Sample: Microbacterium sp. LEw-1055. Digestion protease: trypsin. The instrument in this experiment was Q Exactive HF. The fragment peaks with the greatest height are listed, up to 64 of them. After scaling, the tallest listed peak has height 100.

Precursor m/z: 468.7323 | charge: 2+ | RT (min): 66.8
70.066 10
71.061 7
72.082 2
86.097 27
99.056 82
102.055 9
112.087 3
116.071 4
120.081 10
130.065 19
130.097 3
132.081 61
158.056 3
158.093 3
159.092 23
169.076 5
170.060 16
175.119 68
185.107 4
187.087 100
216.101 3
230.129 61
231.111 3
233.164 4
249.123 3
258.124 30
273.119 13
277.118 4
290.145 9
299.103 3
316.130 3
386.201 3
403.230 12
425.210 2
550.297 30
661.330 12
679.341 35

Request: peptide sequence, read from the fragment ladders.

Neutral precursor mass: 935.450 Da, from m/z 468.7323 at charge 2+.

We read the y series from the C-terminus, starting from water plus a proton (19.018):
y1 175.119: +156.101 = R
y2 290.145: +115.026 = D
y3 403.230: +113.085 = L/I
y4 550.297: +147.067 = F
y5 679.341: +129.044 = E
From the last y ion to the whole peptide (MH+): 257.12 = maybe A + W, or E + Q; order not shown

Result: (257.12 Da)EFLDR, incomplete where a mass is shown. Each L may be isoleucine.

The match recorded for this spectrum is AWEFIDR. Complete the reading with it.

- AW: calculated 257.116, observed 257.12
Calculated mass 935.450 Da; observed 935.450 Da.

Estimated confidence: 0.99
Peak identities: y1 (175.119) | a2 (230.129) | y5 (679.341) | b2 (258.124) | y4 (550.297) | immonium L/I (86.097) | immonium W (159.092) | y2-NH3 (273.119) | y5-H2O (661.330) | y3 (403.230) | immonium F (120.081) | y2 (290.145) | immonium E (102.055) | int EF (277.118) | immonium R-NH3 (112.087) | int EF-CO (249.123) | y3-NH3 (386.201) | y1-NH3 (158.093) | int WE (316.130)